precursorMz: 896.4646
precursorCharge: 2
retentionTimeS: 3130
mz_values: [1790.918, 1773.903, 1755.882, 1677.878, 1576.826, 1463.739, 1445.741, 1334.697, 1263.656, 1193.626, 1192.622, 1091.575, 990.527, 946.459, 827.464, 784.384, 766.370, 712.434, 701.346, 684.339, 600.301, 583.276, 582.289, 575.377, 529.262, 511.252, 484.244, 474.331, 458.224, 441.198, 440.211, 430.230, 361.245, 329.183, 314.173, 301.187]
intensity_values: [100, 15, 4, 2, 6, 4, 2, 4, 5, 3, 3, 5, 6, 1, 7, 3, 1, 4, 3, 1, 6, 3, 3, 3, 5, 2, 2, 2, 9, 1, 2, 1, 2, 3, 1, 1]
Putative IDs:
1. NTLEAATTYN(+0.98)HTLITK: high
PTMs: deamidation on N10
Mass error: +5.4 ppm
Intensity explained: 45%
Cleavages seen: 13 of 15
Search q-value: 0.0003
Stretches of unproven order: I14-K16
Fragment assignments: {"458.224": "b4", "827.464": "y7", "1576.826": "y14", "990.527": "y8", "600.301": "b6", "1263.656": "y11", "529.262": "b5", "1091.575": "y9", "1334.697": "y12", "712.434": "y6", "1463.739": "y13", "575.377": "y5", "784.384": "b8-H2O", "583.276": "b6-NH3", "1193.626": "y10 13C", "329.183": "b3", "701.346": "b7", "1192.622": "y10", "582.289": "b6-H2O", "511.252": "b5-H2O", "361.245": "y3", "440.211": "b4-H2O", "1677.878": "y15", "474.331": "y4", "1445.741": "y13-H2O", "314.173": "internal-LEA", "430.230": "a4", "301.187": "a3", "441.198": "b4-NH3"}

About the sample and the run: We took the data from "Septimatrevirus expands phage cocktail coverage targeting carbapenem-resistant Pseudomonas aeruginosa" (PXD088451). Digestion was done with trypsin. MS/MS acquired on timsTOF HT.